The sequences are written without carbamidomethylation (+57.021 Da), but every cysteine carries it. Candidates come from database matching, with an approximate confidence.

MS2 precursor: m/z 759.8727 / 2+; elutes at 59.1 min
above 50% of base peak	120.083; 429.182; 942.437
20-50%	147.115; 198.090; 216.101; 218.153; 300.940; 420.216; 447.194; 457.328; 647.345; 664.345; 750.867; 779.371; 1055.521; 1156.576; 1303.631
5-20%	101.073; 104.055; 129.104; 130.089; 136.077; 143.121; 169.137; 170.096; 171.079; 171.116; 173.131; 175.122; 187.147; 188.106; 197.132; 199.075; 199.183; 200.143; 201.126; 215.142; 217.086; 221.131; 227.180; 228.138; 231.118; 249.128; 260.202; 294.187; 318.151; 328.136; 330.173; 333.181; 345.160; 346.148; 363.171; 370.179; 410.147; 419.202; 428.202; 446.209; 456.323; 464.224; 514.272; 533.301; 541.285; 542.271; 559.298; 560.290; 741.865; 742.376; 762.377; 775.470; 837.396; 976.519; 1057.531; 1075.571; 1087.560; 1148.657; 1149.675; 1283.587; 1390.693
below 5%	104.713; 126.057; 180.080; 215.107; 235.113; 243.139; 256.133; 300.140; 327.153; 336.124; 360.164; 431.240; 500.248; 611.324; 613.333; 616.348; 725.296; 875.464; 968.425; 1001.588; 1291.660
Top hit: QSFTIYDMLSDAK - 99%
Molecular formula: C67H103N15O23S; Monoisotopic mass: 1517.7072 Da; Precursor error: +15.6 ppm; Measured neutral mass: 1517.731 Da
Peaks accounted for: 101.073: a1, 104.055: imm M, 120.083: imm F, 129.104: y1-H2O, 130.089: y1-NH3, 136.077: imm Y, 147.115: y1, 187.147: int(TI-CO), 188.106: a2, 197.132: int(TI-H2O), 198.090: b2-H2O, 199.075: b2-NH3, 200.143: y2-H2O, 201.126: y2-NH3, 215.142: int(TI), 216.101: b2, 218.153: y2, 221.131: int(FT-CO), 231.118: int(FT-H2O), 235.113: int(SF), 249.128: int(FT), 333.181: y3, 345.160: b3-H2O, 346.148: b3-NH3, 360.164: int(DML), 363.171: b3, 410.147: int(YDM), 420.216: y4, 446.209: b4-H2O, 447.194: b4-NH3, 464.224: b4, 533.301: y5, 559.298: b5-H2O, 664.345: y6, 750.867: precursor-H2O++, 779.371: y7, 837.396: b7-H2O, 942.437: y8, 968.425: b8-H2O, 1055.521: y9, 1156.576: y10, 1283.587: b11-H2O, 1303.631: y11

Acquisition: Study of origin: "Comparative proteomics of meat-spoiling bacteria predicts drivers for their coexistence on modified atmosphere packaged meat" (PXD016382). Proteins were cut into peptides with trypsin. Spectra were acquired by HCD fragmentation; the instrument was Q Exactive HF-X.